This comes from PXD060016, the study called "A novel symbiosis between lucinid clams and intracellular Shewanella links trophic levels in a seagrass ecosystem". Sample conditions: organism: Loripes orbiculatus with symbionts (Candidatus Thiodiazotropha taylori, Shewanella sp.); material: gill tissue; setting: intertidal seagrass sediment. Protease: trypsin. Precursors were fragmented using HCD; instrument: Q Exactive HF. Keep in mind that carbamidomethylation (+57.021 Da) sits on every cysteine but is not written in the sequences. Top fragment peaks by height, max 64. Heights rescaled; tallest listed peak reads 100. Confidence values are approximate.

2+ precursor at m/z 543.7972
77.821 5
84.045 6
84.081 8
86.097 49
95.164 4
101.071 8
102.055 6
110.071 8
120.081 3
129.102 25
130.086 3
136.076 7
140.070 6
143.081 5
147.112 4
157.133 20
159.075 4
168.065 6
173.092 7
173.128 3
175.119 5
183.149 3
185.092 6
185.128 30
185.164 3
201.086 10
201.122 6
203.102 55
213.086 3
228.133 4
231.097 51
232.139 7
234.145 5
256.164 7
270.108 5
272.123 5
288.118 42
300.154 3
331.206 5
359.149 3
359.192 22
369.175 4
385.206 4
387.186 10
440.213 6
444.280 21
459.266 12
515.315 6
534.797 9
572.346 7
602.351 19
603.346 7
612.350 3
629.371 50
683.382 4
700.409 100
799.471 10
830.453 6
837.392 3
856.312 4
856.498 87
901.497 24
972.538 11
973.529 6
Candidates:
#1 TEGVAGLQVGR: high, 99%
Monoisotopic mass: 1085.5829 Da | Protein: Uncharacterized protein (JAZ07_24795, A0A9E4N8T6) | Location: 211-221
Assigned peaks:
y7: 700.41
y9: 856.50
a2: 203.10
b2: 231.10
y6: 629.37
immonium L/I: 86.10
b3: 288.12
a4: 359.19
y4: 459.27
b4: 387.19
y8: 799.47
precursor-H2O(2+): 534.80
immonium Q: 101.07
y2: 232.14
y5: 572.35
immonium E: 102.06
immonium E-H2O: 84.05
b5-H2O: 440.21
y1: 175.12
y3: 331.21
b3-H2O: 270.11
b4-H2O: 369.18
internal QV: 228.13
y7-NH3: 683.38
y6-NH3: 612.35
b2-H2O: 213.09
Likely co-fragmented peptide: IAAEVSAPLSK/2 at m/z 543.31, with y1 147.11, b2 185.13, y2 234.15, b3 256.16, b4 385.21, y4 444.28, y5 515.32, y6 602.35, y8 830.45, y9 901.50, y10 972.54